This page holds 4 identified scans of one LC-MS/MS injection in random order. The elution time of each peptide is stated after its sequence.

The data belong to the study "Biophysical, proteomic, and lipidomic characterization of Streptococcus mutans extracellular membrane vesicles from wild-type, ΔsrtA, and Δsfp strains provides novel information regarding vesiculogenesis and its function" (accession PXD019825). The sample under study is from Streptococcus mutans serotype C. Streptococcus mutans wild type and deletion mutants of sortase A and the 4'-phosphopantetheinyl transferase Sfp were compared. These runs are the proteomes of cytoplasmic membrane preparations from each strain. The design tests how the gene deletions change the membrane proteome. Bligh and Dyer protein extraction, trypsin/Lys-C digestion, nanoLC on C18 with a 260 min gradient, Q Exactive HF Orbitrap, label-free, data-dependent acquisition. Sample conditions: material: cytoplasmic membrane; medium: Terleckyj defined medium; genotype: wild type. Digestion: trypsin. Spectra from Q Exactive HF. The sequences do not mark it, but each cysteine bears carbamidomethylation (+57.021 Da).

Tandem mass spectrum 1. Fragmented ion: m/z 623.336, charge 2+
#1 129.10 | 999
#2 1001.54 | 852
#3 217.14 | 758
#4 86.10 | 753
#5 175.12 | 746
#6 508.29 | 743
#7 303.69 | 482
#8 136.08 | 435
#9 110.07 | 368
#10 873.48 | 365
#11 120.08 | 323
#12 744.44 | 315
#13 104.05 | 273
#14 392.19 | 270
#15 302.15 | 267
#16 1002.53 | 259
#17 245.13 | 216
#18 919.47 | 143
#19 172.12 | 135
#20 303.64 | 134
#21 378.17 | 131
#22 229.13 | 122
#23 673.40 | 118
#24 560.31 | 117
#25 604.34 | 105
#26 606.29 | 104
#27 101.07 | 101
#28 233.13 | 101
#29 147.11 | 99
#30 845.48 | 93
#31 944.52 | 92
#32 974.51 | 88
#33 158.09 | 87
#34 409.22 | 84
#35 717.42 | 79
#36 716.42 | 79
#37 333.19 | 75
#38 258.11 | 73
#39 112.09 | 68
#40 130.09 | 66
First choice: MLGAEAIQVGTR (secure, 99%)
Ions assigned: 86.10 is imm L/I, 101.07 is imm Q, 104.05 is imm M, 112.09 is imm R-NH3, 158.09 is y1-NH3+, 175.12 is y1+, 217.14 is a2+, 245.13 is b2+, 258.11 is int(GAE), 302.15 is b3+, 333.19 is y3+, 560.31 is y5+, 673.40 is y6+, 744.44 is y7+, 873.48 is y8+, 944.52 is y9+, 1001.54 is y10+
Retention time: 54.7 min

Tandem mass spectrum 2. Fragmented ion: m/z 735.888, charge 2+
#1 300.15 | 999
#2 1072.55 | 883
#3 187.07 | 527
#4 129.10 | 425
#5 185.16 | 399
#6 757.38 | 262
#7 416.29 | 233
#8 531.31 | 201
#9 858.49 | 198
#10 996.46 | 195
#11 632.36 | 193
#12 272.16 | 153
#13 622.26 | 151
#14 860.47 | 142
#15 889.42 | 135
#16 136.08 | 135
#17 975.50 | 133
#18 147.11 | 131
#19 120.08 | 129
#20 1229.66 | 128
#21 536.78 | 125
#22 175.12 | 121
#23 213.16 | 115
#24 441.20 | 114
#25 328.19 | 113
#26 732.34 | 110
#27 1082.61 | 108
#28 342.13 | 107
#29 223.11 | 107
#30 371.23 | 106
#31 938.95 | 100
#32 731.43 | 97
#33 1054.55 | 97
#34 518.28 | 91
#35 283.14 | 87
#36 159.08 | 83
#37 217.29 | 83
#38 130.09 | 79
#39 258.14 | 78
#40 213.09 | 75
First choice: GELVPDEVTN[+0.9840]GIVK (secure, 99%)
Ions assigned: 129.10 is y1-H2O+, 130.09 is y1-NH3+, 147.11 is y1+, 159.08 is a2+, 185.16 is int(LV-CO), 187.07 is b2+, 213.09 is int(PD), 213.16 is int(LV), 272.16 is a3+, 300.15 is b3+, 342.13 is int(PDE), 416.29 is y4+, 441.20 is int(VPDE), 531.31 is y5+, 536.78 is y10++, 632.36 is y6+, 731.43 is y7+, 860.47 is y8+, 975.50 is y9+, 1054.55 is y10-H2O+, 1072.55 is y10+
Retention time: 67.5 min

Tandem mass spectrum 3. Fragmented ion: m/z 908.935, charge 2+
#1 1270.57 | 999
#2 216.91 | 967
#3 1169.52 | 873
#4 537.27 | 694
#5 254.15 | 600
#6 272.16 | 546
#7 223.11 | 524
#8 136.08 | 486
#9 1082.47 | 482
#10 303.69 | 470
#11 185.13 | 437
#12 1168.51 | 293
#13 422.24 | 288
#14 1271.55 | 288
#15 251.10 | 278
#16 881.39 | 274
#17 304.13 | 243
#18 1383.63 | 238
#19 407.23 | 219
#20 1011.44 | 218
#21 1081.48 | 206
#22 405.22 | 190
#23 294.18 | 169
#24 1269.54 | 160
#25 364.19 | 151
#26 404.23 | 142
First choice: LASYLTSAESQEN[+0.9840]QFK (secure, 98%)
Ions assigned: 136.08 is imm Y, 185.13 is b2+, 223.11 is int(SY-CO), 251.10 is int(SY), 254.15 is b3-H2O+, 272.16 is b3+, 294.18 is y2+, 364.19 is int(SYL), 404.23 is y3-H2O+, 405.22 is y3-NH3+, 422.24 is y3+, 537.27 is y4+, 881.39 is y7+, 1081.48 is y9+, 1168.51 is y10+, 1269.54 is y11+
Retention time: 60.2 min

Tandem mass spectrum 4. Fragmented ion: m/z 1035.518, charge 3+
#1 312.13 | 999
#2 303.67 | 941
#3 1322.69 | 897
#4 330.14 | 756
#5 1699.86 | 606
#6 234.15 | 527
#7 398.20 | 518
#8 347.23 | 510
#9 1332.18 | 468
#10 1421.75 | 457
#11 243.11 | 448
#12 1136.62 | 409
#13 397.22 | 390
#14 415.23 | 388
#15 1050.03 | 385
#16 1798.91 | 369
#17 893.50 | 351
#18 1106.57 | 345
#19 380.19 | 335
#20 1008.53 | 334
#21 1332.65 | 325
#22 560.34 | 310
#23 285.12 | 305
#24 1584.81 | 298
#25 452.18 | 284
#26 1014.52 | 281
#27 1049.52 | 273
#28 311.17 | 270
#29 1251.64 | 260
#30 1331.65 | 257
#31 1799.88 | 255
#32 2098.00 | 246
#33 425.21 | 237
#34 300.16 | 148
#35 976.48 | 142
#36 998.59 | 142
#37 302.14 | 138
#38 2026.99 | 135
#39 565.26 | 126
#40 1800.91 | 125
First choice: AGNSISSNYLADLVDYVADKDFSVNVISK (secure, 99%)
Ions assigned: 234.15 is y2+, 243.11 is b3+, 300.16 is int(LAD), 302.14 is a4+, 312.13 is b4-H2O+, 330.14 is b4+, 347.23 is y3+, 425.21 is b5-H2O+, 452.18 is int(SSNY), 560.34 is y5+, 893.50 is y8+, 1008.53 is y9+, 1049.52 is y19++, 1050.03 is y19++ 13C, 1136.62 is y10+, 1251.64 is y11+, 1322.69 is y12+, 1331.65 is y24++, 1421.75 is y13+, 1584.81 is y14+, 1699.86 is y15+, 1798.91 is y16+, 2026.99 is y18+
Retention time: 135.5 min